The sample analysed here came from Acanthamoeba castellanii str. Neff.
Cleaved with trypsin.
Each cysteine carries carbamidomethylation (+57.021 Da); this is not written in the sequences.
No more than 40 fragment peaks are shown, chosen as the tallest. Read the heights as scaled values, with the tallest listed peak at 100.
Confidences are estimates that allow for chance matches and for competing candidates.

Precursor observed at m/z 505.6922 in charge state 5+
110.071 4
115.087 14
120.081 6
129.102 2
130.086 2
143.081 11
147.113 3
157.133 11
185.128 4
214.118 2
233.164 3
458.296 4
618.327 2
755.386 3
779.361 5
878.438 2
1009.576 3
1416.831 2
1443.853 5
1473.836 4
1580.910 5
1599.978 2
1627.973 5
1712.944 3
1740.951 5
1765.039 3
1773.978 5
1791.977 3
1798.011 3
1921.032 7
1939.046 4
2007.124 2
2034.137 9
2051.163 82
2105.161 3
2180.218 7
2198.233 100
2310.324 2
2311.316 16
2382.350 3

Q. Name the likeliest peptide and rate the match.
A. AAAIFPRPVQGPLRPVVHCPTIK [0.99]

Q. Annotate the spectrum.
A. {"110.071": "imm(H)", "115.087": "a2", "120.081": "imm(F)", "129.102": "y1-H2O", "130.086": "y1-NH3", "143.081": "b2", "147.113": "y1", "157.133": "internal-AI-CO", "185.128": "internal-AI", "214.118": "b3", "458.296": "y4", "618.327": "y5", "755.386": "y6", "1473.836": "y13", "1798.011": "y16", "2034.137": "y18-NH3", "2051.163": "y18", "2180.218": "y19-H2O", "2198.233": "y19", "2311.316": "y20", "2382.350": "y21"}

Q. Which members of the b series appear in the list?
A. b2 and b3.

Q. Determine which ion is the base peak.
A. The ion y19 accounts for m/z 2198.233: the last 19 residues (FPRPVQGPLRPVVHCPTIK), charge 1+.